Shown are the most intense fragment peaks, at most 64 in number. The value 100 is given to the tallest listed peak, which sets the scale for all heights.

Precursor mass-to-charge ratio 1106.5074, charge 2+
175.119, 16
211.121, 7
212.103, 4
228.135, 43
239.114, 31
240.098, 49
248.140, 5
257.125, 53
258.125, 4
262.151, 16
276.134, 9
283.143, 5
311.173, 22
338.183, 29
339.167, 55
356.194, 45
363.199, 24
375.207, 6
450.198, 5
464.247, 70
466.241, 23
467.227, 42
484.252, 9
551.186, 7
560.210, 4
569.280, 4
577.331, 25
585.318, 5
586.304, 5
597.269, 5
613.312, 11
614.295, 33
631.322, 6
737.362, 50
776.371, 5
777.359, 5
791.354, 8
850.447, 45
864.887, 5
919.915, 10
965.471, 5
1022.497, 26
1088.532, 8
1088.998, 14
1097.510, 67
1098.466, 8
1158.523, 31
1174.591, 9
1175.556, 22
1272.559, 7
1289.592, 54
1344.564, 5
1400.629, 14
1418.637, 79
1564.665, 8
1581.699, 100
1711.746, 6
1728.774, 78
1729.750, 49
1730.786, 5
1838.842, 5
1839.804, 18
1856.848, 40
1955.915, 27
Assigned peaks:
| m/z | ion |
|---|---|
| 175.119 | y1 |
| 262.151 | y2 |
| 363.199 | y3 |
| 464.247 | y4 |
| 577.331 | y5 |
| 737.362 | y6 |
| 850.447 | y7 |
| 965.471 | y8 |
| 1022.497 | y9 |
| 1175.556 | y10 |
| 1289.592 | y11 |
| 1418.637 | y12 |
| 1581.699 | y13 |
| 791.354 | y13^2 |
| 1728.774 | y14 |
| 864.887 | y14^2 |
| 257.125 | b2 |
| 356.194 | b3 |
| 484.252 | b4 |
| 631.322 | b5 |
| 1158.523 | y10-NH3 |
| 1272.559 | y11-NH3 |
| 1400.629 | y12-H2O |
| 1564.665 | y13-NH3 |
| 1711.746 | y14-NH3 |
| 1839.804 | y15-NH3 |
| 919.915 | y15-H2O^2 |
| 239.114 | b2-H2O |
| 240.098 | b2-NH3 |
| 338.183 | b3-H2O |
| 339.167 | b3-NH3 |
| 466.241 | b4-H2O |
| 467.227 | b4-NH3 |
| 613.312 | b5-H2O |
| 614.295 | b5-NH3 |
| 776.371 | b6-H2O |
| 777.359 | b6-NH3 |
| 1344.564 | b11-H2O |
| 1097.510 | precursor-H2O^2 |
| 228.135 | QV internal |
| 248.140 | QF-CO internal |
| 276.134 | QF internal |
| 560.210 | YENH(ox) internal |
Peptide candidates:
- QQVQFYENH(ox)GDIC(cam)ITTSR | 90%
PTMs: oxidation on H9 and carbamidomethylation on C13; Molecular formula: C93H142N28O33S; Precursor mass error: -0.6 ppm; Explained intensity: 83%; Bond coverage: 16 of 17; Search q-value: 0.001; Observed mass: 2211.000 Da; Order taken from the database: none

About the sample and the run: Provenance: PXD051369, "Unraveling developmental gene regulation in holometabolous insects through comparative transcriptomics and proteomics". Sample: Bombyx mori. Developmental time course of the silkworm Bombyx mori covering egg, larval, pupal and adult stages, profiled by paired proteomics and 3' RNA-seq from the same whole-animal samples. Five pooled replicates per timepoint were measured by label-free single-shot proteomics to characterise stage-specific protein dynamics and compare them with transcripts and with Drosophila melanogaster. Sample details: material: whole animal; time: egg, freshly laid (white); stage: egg. Cleaved with trypsin. The mass spectrometer used was Orbitrap Exploris 480, with HCD as the fragmentation method.